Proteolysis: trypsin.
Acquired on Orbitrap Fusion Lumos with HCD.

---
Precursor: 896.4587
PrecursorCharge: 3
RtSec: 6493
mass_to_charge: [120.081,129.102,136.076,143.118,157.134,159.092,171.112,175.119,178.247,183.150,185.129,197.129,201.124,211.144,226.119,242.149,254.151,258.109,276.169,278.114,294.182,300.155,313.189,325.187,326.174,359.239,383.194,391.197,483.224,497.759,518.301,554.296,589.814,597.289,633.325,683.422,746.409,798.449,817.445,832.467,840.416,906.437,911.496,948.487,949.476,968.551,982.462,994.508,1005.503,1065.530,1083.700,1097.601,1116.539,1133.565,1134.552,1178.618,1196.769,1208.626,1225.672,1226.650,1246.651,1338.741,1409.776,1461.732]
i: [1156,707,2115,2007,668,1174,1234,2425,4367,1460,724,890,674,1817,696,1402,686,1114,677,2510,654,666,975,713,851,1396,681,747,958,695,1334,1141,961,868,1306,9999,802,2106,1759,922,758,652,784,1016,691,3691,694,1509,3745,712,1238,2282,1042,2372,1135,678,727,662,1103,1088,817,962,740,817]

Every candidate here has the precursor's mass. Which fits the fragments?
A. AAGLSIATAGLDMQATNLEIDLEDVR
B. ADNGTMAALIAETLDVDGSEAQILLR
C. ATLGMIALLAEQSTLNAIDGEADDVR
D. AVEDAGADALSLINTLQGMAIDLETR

Choice D, AVEDAGADALSLINTLQGMAIDLETR.

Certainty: 0.99
Labelled peaks:
y1	175.12
y2	276.17
y4	518.30
y5	633.33
y6	746.41
y7	817.45
y8	948.49
y9	1005.50
y10	1133.57
y11	1246.65
y13	1461.73
b2	171.11
b3	300.16
b13	1226.65
y10-NH3	1116.54
b11-H2O	982.46
b13-H2O	1208.63
a2	143.12
ADA internal	258.11